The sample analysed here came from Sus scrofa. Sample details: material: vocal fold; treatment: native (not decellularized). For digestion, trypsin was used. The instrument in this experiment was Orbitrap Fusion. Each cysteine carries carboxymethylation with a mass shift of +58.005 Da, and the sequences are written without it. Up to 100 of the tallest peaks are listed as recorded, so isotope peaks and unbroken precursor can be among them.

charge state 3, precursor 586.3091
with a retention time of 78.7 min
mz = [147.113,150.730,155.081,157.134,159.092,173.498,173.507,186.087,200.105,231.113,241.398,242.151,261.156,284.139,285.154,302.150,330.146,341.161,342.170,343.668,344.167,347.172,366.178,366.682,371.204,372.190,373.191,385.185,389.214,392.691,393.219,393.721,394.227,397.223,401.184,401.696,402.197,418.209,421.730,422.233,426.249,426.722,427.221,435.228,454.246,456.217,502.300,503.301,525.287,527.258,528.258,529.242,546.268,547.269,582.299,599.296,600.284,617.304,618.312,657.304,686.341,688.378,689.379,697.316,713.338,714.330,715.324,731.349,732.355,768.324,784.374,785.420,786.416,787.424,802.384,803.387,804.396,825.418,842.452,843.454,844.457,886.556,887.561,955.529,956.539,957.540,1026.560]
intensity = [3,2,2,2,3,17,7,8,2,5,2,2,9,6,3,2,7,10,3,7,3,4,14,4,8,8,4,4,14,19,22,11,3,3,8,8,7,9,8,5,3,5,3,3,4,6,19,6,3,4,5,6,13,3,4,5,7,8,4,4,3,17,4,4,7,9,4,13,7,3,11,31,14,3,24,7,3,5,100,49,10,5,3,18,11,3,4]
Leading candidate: QFAAQANAIGPWIQNK
Assignment confidence: 99%
Modified residues: none
Theoretical neutral mass: 1755.9057 Da
Error: -0.1 ppm
Explained intensity: 70%
Backbone bonds with an ion: 13 of 15
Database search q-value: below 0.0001
Protein: Actinin alpha 2 (ACTN2, A0A8D1QD64)
Protein positions: 641-656
Taxon: Sus scrofa
Ion assignments:
- y7, 842.45
- y7 isotope, 843.45
- b8, 802.38
- y6++, 393.22
- y4, 502.30
- y8, 955.53
- y5, 688.38
- y3, 389.21
- b7, 731.35
- b5, 546.27
- y8 isotope, 956.54
- b8-H2O, 784.37
- y6++ isotope, 393.72
- y7 2nd isotope, 844.46
- int GPW, 341.16
- b4, 418.21
- y2, 261.16
- y7++, 421.73
- y3-NH3, 372.19
- int AN, 186.09
- b4-NH3, 401.18
- b6, 617.30
- y3-H2O, 371.20
- b6-NH3, 600.28
- b3-NH3, 330.15
- b8 isotope, 803.39
- b7 isotope, 732.36
- b7-H2O, 713.34
- int PW, 284.14
- b5-NH3, 529.24
- y4 isotope, 503.30
- y7++ isotope, 422.23
- b5-H2O, 528.26
- b6-H2O, 599.30
- y7-NH3, 825.42
- y5 isotope, 689.38
- b6 isotope, 618.31
- y3-NH3 isotope, 373.19
- int IGPW, 454.25
- b3, 347.17
- int AQAN, 385.19
- b5 isotope, 547.27
- y8 2nd isotope, 957.54
- y1, 147.11
- imm(W), 159.09
- b8 2nd isotope, 804.40
- int PWI, 397.22
- int IQ, 242.15
- int GP, 155.08